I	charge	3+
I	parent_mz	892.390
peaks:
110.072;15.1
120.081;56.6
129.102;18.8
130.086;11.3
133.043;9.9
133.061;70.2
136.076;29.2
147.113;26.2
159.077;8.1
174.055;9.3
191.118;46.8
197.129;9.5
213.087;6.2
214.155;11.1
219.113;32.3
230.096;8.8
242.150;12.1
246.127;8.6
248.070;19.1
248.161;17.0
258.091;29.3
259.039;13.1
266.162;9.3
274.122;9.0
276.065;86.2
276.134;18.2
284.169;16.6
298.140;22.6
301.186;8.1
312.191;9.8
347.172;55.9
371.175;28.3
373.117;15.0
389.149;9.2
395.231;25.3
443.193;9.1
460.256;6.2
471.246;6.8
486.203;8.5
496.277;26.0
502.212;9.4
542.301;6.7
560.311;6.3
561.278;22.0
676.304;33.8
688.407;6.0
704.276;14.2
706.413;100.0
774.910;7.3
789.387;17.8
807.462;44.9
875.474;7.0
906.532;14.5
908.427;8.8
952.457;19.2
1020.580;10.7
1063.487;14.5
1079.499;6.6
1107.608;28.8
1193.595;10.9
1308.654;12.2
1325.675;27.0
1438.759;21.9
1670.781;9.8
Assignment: DC(cam)IDPC(cam)LMSDFQLQYLN(deam)NYHK - fairly confident, 95%
Intensity explained: 39%
Cleavages seen: 10 of 20
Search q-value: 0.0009
Peak identities: 147.11 is y1 | 284.17 is y2 | 561.28 is y4 | 676.30 is y5 | 789.39 is y6 | 952.46 is y7 | 1193.60 is y9 | 1670.78 is y13 | 276.07 is b2 | 389.15 is b3 | 129.10 is y1-H2O | 130.09 is y1-NH3 | 266.16 is y2-H2O | 1063.49 is y8-NH3 | 248.07 is a2 | 371.18 is internal-PC(cam)L | 373.12 is internal-DPC(cam) | 486.20 is internal-C(cam)IDP | 502.21 is internal-PC(cam)LM | 704.28 is internal-PC(cam)LMSD | 110.07 is immonium H | 120.08 is immonium F | 133.04 is immonium C(cam) | 136.08 is immonium Y

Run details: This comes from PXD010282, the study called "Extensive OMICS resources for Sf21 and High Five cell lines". The study's record names Spodoptera frugiperda and Trichoplusia ni. Recorded for this sample: strain: Sf21; material: cells; extract: tryptic peptides, high pH reversed-phase prefractionated; method: MaxQuant Andromeda peak list, HCD FTMS. Digestion enzyme: trypsin. Fragment peaks have been charge-reduced to 1+ wherever their charge could be determined.